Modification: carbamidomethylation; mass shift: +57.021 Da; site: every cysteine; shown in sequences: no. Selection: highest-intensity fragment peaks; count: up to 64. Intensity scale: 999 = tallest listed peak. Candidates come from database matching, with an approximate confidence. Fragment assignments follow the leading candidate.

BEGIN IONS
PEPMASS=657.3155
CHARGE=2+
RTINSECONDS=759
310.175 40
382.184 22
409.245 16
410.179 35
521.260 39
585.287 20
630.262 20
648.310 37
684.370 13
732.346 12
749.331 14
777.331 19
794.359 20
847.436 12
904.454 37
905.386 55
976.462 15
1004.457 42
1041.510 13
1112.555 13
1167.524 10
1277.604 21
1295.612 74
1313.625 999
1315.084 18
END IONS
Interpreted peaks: 310.175 y(2), 409.245 y(3), 684.370 y(5), 847.436 y(6), 904.454 y(7), 1041.510 y(8), 521.260 y(8)++, 1112.555 y(9), 585.287 y(10)++, 410.179 b(5), 630.262 b(7), 777.331 b(8), 905.386 b(9), 1004.457 b(10), 1167.524 b(11), 382.184 a(5), 749.331 a(8), 976.462 a(10), 648.310 precursor-H2O++, 1313.625 precursor
Matches: {"GSGAHGYFQVYK": 0.99}
Molecular formula: C61H84N16O17 | Error: -2.7 ppm | Explained intensity: 91% | Bond coverage: 10 of 11 | Protein's organism: Akkermansia muciniphila | Observed mass: 1312.616 Da | Stretches of unproven order: G1-S2

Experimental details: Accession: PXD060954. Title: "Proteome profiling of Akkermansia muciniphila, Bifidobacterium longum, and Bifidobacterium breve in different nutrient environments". The sample derives from Akkermansia muciniphila ATCC BAA-835. Sample details: strain: ATCC BAA-835; treatment: monoculture; medium: BHI base medium; material: cell pellet; time: 24 h. Proteolysis was carried out with trypsin. MS instrument: timsTOF Pro.